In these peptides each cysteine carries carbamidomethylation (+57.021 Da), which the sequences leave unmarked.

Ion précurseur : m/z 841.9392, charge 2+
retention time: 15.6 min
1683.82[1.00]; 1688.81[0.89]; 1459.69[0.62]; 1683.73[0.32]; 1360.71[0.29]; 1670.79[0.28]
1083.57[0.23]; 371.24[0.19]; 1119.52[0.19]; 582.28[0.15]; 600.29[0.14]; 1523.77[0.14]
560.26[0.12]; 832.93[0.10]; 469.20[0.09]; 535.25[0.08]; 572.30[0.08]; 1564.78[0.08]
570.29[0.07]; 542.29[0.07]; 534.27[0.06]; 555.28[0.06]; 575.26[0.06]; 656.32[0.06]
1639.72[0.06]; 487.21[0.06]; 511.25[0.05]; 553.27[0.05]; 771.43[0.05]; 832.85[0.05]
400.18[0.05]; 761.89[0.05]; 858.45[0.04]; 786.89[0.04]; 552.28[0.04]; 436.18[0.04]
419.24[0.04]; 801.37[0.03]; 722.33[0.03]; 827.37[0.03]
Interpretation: VNDASLPQSATDIPVR
P(correct): 0.90
Other candidates: none in contention
Modifications: none | Chemical formula: C71H119N21O26 | Calculated monoisotopic mass: 1681.8635 Da | Intensity explained: 20% | Bond coverage: 5 of 15 | From protein: Conserved hypothetical membrane protein (Amuc_0135, B2ULT5) | Order not fixed by the main ion series: V1-A4, P7-S9, A10-I13, P14-R16
Matched peaks:
371.24 y3
400.18 b4
469.20 b5-H2O
487.21 b5
542.29 y10^2
572.30 a6
582.28 b6-H2O
600.29 b6
771.43 y7
832.93 prec-H2O^2
1083.57 y10

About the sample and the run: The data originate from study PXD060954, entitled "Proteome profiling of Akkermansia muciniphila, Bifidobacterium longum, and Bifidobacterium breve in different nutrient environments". The origin of the sample is Akkermansia muciniphila ATCC BAA-835. Sample details: strain: ATCC BAA-835; treatment: monoculture; medium: BHI base medium; material: cell pellet; time: 24 h. Proteins were subjected to digestion with trypsin. The measurements were made on timsTOF Pro.